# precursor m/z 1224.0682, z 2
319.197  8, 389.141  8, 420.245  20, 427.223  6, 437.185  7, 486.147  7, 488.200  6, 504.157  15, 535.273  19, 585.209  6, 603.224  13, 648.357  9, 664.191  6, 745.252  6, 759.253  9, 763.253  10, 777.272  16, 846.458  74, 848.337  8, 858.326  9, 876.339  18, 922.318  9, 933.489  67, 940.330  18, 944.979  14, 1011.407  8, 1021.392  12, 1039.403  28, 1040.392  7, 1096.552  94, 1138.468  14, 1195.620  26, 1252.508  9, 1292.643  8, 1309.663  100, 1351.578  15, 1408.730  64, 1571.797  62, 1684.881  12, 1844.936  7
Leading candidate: VSGDEDC(cam)LYVNVYSPTLDTTAK - very strong
Modifications: carbamidomethylation on C7
Theoretical neutral mass: 2446.1210 Da
Share of listed intensity explained: 85%
Bond coverage: 14 of 21
Protein: Carboxylic ester hydrolase (PSYICH_LOCUS2120, A0A9P0CIA8)
Position in protein: 97-118
Organism: Psylliodes chrysocephalus
Measured neutral mass: 2446.122 Da
Residues the ladder does not order: V1-E5, P15-T16, T20-K22
Labelled peaks:
319.20 y3
420.25 y4
437.19 internal C(cam)LY
488.20 b5
535.27 y5
585.21 b6-H2O
603.22 b6
648.36 y6
745.25 b7-H2O
763.25 b7
846.46 y8
858.33 b8-H2O
876.34 b8
933.49 y9
1011.41 a9
1021.39 b9-H2O
1039.40 b9
1096.55 y10
1138.47 b10
1195.62 y11
1252.51 b11
1292.64 y12-NH3
1309.66 y12
1351.58 b12
1408.73 y13
1571.80 y14
1684.88 y15

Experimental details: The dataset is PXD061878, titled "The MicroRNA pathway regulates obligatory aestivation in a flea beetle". Taxon: Psylliodes chrysocephalus. Conditions of this sample: material: whole body, adult females (pool of 4). The protease here was trypsin. The peptide ions were fragmented by HCD; the mass spectrometer was Q Exactive.